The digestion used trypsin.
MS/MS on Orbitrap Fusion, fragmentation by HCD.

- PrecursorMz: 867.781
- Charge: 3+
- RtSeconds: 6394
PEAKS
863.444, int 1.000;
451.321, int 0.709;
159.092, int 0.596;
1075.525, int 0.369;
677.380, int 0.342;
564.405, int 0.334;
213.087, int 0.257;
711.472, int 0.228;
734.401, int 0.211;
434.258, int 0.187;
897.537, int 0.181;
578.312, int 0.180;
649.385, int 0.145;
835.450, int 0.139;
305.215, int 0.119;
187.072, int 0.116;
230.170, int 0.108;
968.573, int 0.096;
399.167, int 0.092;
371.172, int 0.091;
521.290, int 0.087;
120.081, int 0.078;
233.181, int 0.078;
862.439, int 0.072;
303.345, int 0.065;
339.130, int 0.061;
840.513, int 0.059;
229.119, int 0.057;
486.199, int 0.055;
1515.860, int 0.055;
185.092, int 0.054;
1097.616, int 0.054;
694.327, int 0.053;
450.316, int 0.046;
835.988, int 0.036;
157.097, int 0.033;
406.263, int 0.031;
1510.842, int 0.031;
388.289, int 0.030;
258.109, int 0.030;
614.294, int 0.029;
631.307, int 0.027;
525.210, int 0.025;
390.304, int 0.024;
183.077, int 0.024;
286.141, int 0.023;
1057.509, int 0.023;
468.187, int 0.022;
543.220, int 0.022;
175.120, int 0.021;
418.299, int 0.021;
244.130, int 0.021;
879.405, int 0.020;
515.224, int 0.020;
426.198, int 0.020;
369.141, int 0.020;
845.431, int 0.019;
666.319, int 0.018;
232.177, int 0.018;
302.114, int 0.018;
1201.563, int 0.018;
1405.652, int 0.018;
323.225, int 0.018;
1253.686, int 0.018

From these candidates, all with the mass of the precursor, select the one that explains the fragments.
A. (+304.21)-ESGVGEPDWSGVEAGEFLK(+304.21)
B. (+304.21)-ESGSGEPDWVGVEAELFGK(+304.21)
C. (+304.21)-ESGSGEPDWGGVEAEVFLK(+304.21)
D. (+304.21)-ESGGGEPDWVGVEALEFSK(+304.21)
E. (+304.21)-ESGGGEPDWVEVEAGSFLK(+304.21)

A fits best.

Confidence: confident
Ions assigned: b6+ at 863.444, y1+ at 451.321, immonium W at 159.092, b8+ at 1075.525, b4+ at 677.380, y2+ at 564.405, int(PD) at 213.087, y3+ at 711.472, b5+ at 734.401, b1+ at 434.258, y5+ at 897.537, b3+ at 578.312, a4+ at 649.385, a6+ at 835.450, intact tag at 305.215, int(GE) at 187.072, y6+ at 968.573, int(PDW) at 399.167, b2+ at 521.290, immonium F at 120.081, y4+ at 840.513, int(VE) at 229.119, int(PDWS) at 486.199, int(PD-CO) at 185.092, y7+ at 1097.616, int(GV) at 157.097, a1+ at 406.263, int(EAG) at 258.109, int(VGE) at 286.141, b8-H2O+ at 1057.509, int(PDWSG) at 543.220, int(SGV) at 244.130, b6-H2O+ at 845.431, int(DW) at 302.114, b11+ at 1405.652